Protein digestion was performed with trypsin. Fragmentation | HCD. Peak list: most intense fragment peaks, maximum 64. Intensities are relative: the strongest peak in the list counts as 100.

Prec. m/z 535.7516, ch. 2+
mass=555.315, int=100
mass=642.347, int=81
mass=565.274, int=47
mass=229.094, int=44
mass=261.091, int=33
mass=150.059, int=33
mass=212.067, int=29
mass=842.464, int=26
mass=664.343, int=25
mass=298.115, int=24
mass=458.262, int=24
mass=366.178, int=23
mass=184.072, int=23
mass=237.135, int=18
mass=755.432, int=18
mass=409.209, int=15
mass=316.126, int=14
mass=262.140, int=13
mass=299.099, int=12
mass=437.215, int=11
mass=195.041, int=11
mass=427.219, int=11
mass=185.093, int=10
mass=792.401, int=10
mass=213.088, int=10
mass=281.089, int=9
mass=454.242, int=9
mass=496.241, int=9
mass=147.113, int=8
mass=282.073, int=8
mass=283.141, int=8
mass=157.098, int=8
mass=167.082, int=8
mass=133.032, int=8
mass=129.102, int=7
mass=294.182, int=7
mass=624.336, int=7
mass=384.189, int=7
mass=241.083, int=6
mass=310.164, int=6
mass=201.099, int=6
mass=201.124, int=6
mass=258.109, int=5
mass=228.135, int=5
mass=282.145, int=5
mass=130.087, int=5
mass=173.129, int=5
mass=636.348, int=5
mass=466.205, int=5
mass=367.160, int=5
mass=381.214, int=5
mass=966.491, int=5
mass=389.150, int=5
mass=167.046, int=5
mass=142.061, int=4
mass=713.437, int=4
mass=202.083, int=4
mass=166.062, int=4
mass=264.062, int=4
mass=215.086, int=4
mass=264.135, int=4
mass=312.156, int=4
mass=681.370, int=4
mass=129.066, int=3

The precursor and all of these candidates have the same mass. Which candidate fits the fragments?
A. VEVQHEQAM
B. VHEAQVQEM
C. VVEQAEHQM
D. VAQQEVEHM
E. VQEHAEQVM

It's B: VHEAQVQEM.

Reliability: 0.99
Matched peaks: {"b5": 565.274, "y2-18": 261.091, "y1": 150.059, "b6": 664.343, "b3": 366.178, "b2": 237.135, "b4": 437.215, "b7": 792.401, "b5^2": 283.141, "a6": 636.348, "internal HEAQ": 466.205, "y3-18": 389.150}